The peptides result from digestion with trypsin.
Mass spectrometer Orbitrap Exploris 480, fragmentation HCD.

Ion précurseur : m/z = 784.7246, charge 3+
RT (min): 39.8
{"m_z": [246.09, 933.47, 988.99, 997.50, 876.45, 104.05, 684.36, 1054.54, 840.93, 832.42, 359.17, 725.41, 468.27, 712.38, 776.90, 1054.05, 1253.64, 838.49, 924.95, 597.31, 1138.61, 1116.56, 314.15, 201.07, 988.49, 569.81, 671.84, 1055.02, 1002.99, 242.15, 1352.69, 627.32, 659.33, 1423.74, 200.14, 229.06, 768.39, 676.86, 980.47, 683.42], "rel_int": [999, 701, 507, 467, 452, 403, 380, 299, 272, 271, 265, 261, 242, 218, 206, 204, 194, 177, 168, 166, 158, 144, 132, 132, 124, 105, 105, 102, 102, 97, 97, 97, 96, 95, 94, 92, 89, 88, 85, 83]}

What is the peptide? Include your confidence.
#1 MNIQNAQEAVDNWIKEHGVR (prob. 0.99)

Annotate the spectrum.
104.05 → imm. M
229.06 → b2-NH3
242.15 → internal IQ
246.09 → b2
359.17 → b3
468.27 → y4
569.81 → y9^2
597.31 → y5
627.32 → y10^2
676.86 → y11^2
712.38 → y12^2
725.41 → y6
768.39 → y13-NH3^2
776.90 → y13^2
832.42 → y14-NH3^2
838.49 → y7
840.93 → y14^2
876.45 → y15^2
924.95 → y16-NH3^2
933.47 → y16^2
988.49 → y17-H2O^2
988.99 → y17-NH3^2
997.50 → y17^2
1138.61 → y9
1253.64 → y10
1423.74 → y12

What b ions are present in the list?
b2 and b3.

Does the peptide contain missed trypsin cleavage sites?
The missed-cleavage count is 1, with no cut after K15.

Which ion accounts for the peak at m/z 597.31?
The ion y5 accounts for m/z 597.31: the last 5 residues (EHGVR), charge 1+.